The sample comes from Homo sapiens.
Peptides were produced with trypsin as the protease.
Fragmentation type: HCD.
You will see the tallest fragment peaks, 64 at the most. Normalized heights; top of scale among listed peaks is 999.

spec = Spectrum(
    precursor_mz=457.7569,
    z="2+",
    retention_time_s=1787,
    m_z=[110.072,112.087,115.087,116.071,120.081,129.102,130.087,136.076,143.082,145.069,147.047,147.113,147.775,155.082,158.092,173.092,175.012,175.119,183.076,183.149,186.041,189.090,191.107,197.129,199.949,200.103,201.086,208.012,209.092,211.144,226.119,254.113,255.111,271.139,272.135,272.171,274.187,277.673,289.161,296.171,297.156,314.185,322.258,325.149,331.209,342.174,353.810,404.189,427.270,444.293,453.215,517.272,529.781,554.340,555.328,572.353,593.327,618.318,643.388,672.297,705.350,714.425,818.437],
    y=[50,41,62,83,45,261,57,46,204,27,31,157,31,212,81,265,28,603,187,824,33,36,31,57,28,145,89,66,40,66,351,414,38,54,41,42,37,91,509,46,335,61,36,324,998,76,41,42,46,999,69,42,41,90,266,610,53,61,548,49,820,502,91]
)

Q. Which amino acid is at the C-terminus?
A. Arginine [R].

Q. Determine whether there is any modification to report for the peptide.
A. No modifications to list.

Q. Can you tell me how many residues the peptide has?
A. It has 9 residues.

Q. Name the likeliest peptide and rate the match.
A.
* EAAAQIGVR (prob. 99%)

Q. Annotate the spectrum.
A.
- R-NH3 immonium, 112.087
- int. AA-CO, 115.087
- int. AA, 143.082
- y1-NH3+, 158.092
- a2+, 173.092
- y1+, 175.119
- b2-H2O+, 183.076
- int. AQ, 200.103
- b2+, 201.086
- b3-H2O+, 254.113
- int. AAQ, 271.139
- y2+, 274.187
- y3-NH3+, 314.185
- b4-H2O+, 325.149
- y3+, 331.209
- int. AAAQ, 342.174
- y4-NH3+, 427.270
- y4+, 444.293
- y5-NH3+, 555.328
- y5+, 572.353
- y6+, 643.388
- y7+, 714.425

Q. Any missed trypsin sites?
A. No.

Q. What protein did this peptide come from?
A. Neurogenic locus notch homolog protein 3 (NOTCH3, Q9UM47), residues 1042 to 1050.

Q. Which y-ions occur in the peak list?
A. y1, y2, y3, y4, y5, y6 and y7.

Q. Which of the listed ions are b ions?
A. b2.